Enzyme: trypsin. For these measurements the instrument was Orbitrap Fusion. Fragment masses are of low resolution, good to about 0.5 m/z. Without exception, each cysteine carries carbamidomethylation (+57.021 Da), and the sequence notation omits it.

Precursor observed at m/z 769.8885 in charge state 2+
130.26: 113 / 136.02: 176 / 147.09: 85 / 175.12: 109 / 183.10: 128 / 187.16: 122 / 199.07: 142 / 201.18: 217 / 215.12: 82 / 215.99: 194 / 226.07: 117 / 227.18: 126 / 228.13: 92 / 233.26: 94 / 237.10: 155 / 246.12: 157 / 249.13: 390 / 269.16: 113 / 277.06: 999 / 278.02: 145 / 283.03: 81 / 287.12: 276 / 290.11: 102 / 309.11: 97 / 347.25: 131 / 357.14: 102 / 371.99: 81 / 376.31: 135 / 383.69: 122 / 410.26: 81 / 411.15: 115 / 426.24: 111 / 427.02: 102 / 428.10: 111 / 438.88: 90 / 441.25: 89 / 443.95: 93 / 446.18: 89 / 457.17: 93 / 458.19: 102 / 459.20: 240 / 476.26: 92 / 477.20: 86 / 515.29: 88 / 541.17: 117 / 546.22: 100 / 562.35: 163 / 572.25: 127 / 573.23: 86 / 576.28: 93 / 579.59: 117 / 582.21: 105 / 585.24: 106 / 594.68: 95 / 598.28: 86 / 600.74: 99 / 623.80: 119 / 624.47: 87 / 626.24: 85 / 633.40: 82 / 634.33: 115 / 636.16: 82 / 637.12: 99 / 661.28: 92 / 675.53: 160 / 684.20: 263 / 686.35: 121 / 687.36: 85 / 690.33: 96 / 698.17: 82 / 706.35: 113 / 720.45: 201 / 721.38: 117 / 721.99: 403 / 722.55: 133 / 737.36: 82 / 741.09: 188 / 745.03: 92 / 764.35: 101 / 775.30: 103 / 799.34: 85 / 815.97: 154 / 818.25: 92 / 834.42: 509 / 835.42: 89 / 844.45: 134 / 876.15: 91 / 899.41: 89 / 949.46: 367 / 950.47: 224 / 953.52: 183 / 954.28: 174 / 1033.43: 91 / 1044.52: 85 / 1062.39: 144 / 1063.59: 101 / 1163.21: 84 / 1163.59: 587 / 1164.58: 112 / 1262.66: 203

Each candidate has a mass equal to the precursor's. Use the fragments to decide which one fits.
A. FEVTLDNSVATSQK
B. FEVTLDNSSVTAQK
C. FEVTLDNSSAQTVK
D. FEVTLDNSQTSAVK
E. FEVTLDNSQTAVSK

C - FEVTLDNSSAQTVK.

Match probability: 99%
Fragment assignments: [(147.09, "y1"), (246.12, "y2"), (347.25, "y3"), (546.22, "y5"), (633.40, "y6"), (720.45, "y7"), (834.42, "y8"), (949.46, "y9"), (1163.59, "y11"), (1262.66, "y12"), (277.06, "b2"), (376.31, "b3"), (477.20, "b4"), (1044.52, "y10-18"), (459.20, "b4-18"), (572.25, "b5-18"), (249.13, "a2"), (562.35, "a5"), (721.38, "y7 13C"), (835.42, "y8 13C"), (950.47, "y9 13C"), (1164.58, "y11 13C")]